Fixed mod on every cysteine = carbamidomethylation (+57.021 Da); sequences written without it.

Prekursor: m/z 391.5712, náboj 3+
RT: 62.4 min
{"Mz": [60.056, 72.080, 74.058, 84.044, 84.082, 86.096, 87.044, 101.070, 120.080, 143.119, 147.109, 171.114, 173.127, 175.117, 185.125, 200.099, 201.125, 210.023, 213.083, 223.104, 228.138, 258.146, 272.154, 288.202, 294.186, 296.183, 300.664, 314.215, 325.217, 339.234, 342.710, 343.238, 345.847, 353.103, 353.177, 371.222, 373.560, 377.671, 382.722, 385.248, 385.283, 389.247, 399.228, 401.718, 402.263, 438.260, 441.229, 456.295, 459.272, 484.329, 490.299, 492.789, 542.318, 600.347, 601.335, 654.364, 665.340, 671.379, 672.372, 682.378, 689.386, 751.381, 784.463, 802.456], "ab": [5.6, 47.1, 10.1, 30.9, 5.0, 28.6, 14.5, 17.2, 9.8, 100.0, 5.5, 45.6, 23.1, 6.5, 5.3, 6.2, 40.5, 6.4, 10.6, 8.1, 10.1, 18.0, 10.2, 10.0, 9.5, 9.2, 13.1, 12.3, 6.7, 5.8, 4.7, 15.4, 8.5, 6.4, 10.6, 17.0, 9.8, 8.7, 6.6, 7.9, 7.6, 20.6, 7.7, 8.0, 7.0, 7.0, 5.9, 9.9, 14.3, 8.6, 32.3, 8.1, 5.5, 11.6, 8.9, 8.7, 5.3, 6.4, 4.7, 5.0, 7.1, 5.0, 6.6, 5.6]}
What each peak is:
175.117 → y_1 +R
288.202 → y_2 +L
389.247 → y_3 +T
490.299 → y_4 +T
689.386 → y_6 +AQ
171.114 → b_2 +AV
258.146 → b_3 +S
371.222 → b_4 +L
784.463 → b_8
600.347 → y_5-H2O
601.335 → y_5-NH3
671.379 → y_6-H2O
672.372 → y_6-NH3
492.789 → y_9-H2O++
143.119 → a_2
173.127 → int(SL-CO)
201.125 → int(SL)
72.080 → imm. V
74.058 → imm. T
84.044 → imm. Q-NH3
86.096 → imm. L/I
101.070 → imm. Q
Peptide: AVSLLAQTTLR
Posterior probability: 99%
Close rivals: none
Modified residues: none; Calculated monoisotopic mass: 1171.6925 Da; Precursor error: -0.6 ppm; Matched intensity: 59%; Bond coverage: 8 of 10; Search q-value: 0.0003; Order taken from the database: A1-V2, A6-Q7

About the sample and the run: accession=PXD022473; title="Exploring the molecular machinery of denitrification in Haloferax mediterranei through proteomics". Sample: Haloferax mediterranei ATCC 33500. Recorded for this sample: strain: R-4 (ATCC 33500); material: membrane fraction (detergent micelles); genotype: wild type; treatment: anaerobic with 50 mM nitrate (denitrifying); time: 6 days anaerobic incubation; medium: 20% salt water with 0.5% yeast extract; extract: Triton X-100 solubilised membrane proteins; method: reversed-phase peptide LC, positive ESI QTOF, Auto MS/MS. Proteins were digested with trypsin. The data were collected using CID fragmentation.